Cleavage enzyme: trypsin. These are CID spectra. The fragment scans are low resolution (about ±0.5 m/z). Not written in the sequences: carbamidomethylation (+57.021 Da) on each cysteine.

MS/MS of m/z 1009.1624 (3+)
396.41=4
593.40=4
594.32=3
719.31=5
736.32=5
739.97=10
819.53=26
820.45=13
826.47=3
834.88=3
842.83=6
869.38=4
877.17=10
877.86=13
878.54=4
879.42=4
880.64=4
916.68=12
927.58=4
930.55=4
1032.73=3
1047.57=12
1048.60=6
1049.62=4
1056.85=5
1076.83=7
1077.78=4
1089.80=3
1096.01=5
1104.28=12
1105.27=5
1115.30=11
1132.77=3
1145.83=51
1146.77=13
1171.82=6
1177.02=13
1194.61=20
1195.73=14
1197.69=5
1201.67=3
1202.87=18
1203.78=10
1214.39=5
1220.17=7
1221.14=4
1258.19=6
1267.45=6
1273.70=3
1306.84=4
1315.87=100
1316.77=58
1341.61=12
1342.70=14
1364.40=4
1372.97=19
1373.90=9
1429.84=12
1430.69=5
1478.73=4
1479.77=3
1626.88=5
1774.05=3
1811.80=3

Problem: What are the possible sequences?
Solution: APLNPENPEQYFFHFFVEPEGVYVR [very strong]

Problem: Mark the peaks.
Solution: y5 (593.40), y7 (819.53), y9 (1047.57), y10 (1194.61), y11 (1341.61), y12 (1478.73), y12 2+ (739.97), y16 2+ (1032.73), y18 2+ (1145.83), y19 2+ (1202.87), y21 2+ (1315.87), y22 2+ (1372.97), b4 (396.41), b7 (736.32), b14 2+ (842.83), b15 2+ (916.68), b18 2+ (1104.28), y8-H2O (930.55), y20-H2O 2+ (1258.19), b7-NH3 (719.31), y21 3+ or y14-H2O 2+ (877.86), y7 isotope (820.45), y9 isotope (1048.60), y10 isotope (1195.73), y12 isotope (1479.77)

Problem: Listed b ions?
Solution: b4, b7, b14, b15 and b18.

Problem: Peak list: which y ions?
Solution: y5, y7, y9, y10, y11, y12, y16, y18, y19, y21 and y22.

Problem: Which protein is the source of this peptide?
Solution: Ribosomal RNA small subunit methyltransferase J (rsmJ, Q6MQB7, Bdellovibrio bacteriovorus), residues 34 to 58.

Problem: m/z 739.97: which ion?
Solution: m/z 739.97 is labelled y12 2+, which refers to the last 12 residues (HFFVEPEGVYVR), charge 2+.